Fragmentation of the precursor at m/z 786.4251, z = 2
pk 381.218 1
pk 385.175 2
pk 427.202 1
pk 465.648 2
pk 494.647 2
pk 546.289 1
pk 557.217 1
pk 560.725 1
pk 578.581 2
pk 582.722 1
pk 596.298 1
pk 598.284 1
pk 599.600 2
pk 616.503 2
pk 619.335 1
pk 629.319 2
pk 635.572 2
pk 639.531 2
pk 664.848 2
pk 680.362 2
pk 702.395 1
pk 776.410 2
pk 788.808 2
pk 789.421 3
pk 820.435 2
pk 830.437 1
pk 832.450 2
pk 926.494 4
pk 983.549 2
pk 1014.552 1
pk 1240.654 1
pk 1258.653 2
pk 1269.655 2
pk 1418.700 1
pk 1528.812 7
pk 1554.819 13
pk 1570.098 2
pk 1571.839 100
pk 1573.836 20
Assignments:
- y7-NH3, 926.494
- b6, 629.319
- b4-NH3, 385.175
- b11, 1269.655
- y10-NH3, 1240.654
- y6, 830.437
Proposed peptide: NVTSQVIEELRQR, 0.90
PTMs: none
Matched intensity: 6%
Bond coverage: 3 of 12
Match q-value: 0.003

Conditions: Enzymatic digestion was performed using trypsin. The spectra were recorded on timsTOF Pro.